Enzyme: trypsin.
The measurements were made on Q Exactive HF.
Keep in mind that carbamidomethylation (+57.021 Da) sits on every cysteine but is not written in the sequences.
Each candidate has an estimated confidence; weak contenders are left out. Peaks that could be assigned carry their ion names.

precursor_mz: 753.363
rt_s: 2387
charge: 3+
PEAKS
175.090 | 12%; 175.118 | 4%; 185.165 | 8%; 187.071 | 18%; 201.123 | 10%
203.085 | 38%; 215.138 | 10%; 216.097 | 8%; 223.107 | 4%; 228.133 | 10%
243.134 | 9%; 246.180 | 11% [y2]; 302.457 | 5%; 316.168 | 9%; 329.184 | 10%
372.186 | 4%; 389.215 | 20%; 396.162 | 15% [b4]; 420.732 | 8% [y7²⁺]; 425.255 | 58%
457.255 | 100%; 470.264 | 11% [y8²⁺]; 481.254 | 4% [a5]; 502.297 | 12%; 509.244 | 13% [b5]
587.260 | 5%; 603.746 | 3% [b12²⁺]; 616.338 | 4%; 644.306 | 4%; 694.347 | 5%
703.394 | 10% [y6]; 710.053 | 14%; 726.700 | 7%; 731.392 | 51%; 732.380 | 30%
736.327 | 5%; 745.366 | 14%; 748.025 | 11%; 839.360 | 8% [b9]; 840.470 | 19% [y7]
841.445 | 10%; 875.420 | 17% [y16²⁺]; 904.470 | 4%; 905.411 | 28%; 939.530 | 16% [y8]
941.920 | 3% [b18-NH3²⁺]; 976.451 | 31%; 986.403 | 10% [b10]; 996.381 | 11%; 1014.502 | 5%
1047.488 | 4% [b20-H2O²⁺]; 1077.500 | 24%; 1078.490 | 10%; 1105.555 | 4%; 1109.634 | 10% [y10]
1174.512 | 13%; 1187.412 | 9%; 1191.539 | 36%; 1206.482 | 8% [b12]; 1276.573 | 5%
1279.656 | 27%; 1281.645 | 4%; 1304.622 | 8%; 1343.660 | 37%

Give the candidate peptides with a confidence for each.
NGSHITGGDM[+15.9949]YGIVHENTLVK [highly likely]

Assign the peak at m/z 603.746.
m/z: 603.746 | Ion: b12²⁺ | Description: the first 12 residues (NGSHITGGDMYG), charge 2+